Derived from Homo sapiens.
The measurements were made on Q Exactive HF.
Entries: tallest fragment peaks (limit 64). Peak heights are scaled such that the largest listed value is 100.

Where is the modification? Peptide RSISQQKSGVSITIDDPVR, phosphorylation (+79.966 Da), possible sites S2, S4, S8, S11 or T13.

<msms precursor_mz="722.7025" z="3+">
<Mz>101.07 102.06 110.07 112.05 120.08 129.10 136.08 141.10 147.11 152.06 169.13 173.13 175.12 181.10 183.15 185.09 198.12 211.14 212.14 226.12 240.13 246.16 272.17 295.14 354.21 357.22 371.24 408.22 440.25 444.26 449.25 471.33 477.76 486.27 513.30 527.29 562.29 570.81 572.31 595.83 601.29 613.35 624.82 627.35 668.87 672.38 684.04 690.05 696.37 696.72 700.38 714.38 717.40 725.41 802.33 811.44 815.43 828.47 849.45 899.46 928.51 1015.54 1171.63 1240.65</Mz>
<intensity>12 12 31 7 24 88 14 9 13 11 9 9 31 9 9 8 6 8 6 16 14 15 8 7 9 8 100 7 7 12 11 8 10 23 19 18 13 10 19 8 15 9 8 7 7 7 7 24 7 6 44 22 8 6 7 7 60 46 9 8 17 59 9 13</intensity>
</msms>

A modification at S8 accounts for y9 at 1015.54 and y11 at 1171.63, whereas one at S11 does not. The ion evidence from b5 at 572.31, b6 at 700.38 and b7 at 828.47 matches a modified S8 and not a modification on S4. What is seen for y7 at 815.43, y8 at 928.51 and y9 at 1015.54 fits S8 and does not fit T13. The modification resides on S8; written in full, RSISQQKS[+79.9663]GVSITIDDPVR.

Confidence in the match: 99%
Explained peaks: 371.24 = y3 | 815.43 = y7 | 1015.54 = y9 | 828.47 = b7 | 700.38 = b6 | 175.12 = y1 | 690.05 = p-H3PO4+++ | 486.27 = y4 | 714.38 = y6 | 572.31 = b5 | 527.29 = b10-H3PO4++ | 928.51 = y8 | 601.29 = y5 | 1240.65 = y12-H3PO4 | 444.26 = b4 | 101.07 = imm(Q) | 449.25 = b8-H3PO4++ | 570.81 = b11-H3PO4++ | 477.76 = b9-H3PO4++ | 1171.63 = y11 | 849.45 = b16-H3PO4++ | 354.21 = y3-NH3 | 357.22 = b3 | 696.37 = y6-H2O | 627.35 = b12-H3PO4++ | 811.44 = b7-NH3 | 672.38 = a6